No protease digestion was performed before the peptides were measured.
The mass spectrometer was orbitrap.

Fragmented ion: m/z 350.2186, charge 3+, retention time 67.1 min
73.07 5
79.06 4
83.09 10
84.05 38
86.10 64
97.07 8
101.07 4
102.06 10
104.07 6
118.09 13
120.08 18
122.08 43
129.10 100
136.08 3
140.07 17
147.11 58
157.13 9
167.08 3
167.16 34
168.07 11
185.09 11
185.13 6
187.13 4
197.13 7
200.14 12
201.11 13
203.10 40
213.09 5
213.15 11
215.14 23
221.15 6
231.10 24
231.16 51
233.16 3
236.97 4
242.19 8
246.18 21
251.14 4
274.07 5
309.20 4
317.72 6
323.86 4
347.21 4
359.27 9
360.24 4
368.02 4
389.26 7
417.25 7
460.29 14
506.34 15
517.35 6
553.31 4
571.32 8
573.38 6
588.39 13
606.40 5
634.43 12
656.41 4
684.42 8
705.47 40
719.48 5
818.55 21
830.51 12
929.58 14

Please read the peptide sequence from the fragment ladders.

From precursor m/z 350.2186 and charge 3+, the neutral mass comes to 1047.634 Da.

y ladder, read from the C-terminal end, beginning with water plus a proton (19.018):
y1 118.09: +99.07 = V
y2 246.18: +128.09 = K
y3 359.27: +113.09 = L/I
y4 506.34: +147.07 = F
y5 634.43: +128.09 = K
y6 705.47: +71.04 = A
y7 818.55: +113.08 = L/I
Taking the last y ion from MH+ leaves 230.09 = a gap (could be E + T, or M + V, in either order)

What the steps support is <gap 230.09>LAKFLKV; they leave the rest open. L is written for L/I.

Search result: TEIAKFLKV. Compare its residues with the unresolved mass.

TE weighs 230.090, for the gap of 230.09.
Total: 1047.633 Da calculated, 1047.634 Da from the precursor.

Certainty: very strong
Interpreted peaks: y1+ +V (118.09), y2+ +K (246.18), y3+ +L (359.27), y4+ +F (506.34), y5+ +K (634.43), y5++ (317.72), y6+ +A (705.47), y7+ +I (818.55), b2+ +TE (231.10), y5-NH3++ (309.20), y8-H2O+ (929.58), b2-H2O+ (213.09), a2+ (203.10), internal-AKF (347.21), internal-KFL (389.26), internal-IAKF (460.29), internal-KFLK (517.35), imm E-H2O (84.05), imm L/I (86.10), imm E (102.06), imm F (120.08)